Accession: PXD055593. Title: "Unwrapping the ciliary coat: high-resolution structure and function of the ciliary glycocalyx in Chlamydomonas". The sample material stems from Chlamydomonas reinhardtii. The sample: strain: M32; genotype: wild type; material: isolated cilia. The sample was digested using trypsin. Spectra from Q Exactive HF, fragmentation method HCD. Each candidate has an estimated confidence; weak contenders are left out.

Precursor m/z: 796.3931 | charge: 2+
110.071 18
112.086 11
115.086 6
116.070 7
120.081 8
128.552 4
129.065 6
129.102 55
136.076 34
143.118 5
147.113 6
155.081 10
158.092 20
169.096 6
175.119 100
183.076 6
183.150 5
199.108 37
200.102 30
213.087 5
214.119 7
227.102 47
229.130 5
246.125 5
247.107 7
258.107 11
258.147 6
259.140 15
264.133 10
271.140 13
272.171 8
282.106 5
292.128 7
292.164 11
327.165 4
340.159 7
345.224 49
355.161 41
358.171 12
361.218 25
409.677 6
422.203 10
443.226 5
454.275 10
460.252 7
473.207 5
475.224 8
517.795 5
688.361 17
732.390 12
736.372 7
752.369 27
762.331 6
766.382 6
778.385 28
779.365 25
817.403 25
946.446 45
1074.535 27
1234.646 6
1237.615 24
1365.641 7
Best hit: PEQYKEEEVDAVR
Conf.: confident, 99%
Mods: none
Elemental formula: C68H106N18O26
Monoisotopic mass: 1590.7526 Da
Precursor mass error: +12.0 ppm
Explained intensity: 52%
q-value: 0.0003
Organism: Chlamydomonas reinhardtii
Precursor neutral mass: 1590.772 Da
Order not fixed by the main ion series: P1-E2, E8-V9, A11-V12
Fragment matches:
mz,ion
175.119,y1
345.224,y3
460.252,y4
688.361,y6
817.403,y7
946.446,y8
1074.535,y9
227.102,b2
355.161,b3
158.092,y1-NH3
443.226,y4-NH3
199.108,a2
327.165,a3
258.107,int. EQ
258.147,int. KE
264.133,int. QY-CO
292.128,int. QY
292.164,int. YK
112.086,Imm-R-NH3
136.076,Imm-Y